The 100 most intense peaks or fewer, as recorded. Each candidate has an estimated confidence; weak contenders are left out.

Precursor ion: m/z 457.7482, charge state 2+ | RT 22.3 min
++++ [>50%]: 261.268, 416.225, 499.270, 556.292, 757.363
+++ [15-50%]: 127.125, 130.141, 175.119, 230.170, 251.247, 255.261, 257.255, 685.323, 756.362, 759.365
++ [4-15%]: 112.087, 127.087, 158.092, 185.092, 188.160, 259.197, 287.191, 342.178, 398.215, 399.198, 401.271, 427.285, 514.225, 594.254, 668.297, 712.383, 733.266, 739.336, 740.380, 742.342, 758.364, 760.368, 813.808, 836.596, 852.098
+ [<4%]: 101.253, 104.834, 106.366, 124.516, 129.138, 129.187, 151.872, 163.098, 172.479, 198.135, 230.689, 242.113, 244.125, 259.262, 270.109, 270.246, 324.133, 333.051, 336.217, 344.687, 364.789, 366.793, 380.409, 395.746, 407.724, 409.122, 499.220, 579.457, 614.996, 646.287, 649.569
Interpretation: [TMT6plex]-GPDGPSR
Reliability: possible
Observed mass: 913.482 Da
Peak annotations:
112.09	Imm-R-NH3
127.13	reporter
129.14	reporter
130.14	reporter
158.09	y1-NH3
175.12	y1
230.17	whole tag
242.11	int(GPS)
259.20	a1
270.11	int(PDG)
287.19	b1
342.18	y3-NH3
398.22	y4-H2O
399.20	y4-NH3
416.23	y4
499.27	b3
514.23	y5-NH3
556.29	b4
712.38	a6
740.38	b6

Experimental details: The sample comes from Mytilus galloprovincialis. Conditions of this sample: run type: fraction series; material: gills; mixed conditions: control, solvent control (acetone) and TDCPP 10 µg/L at 7 and 28 days; extract: high pH reversed-phase peptide fraction; fraction: fraction 1. The sample was digested using trypsin. MS/MS acquired on LTQ Orbitrap Elite.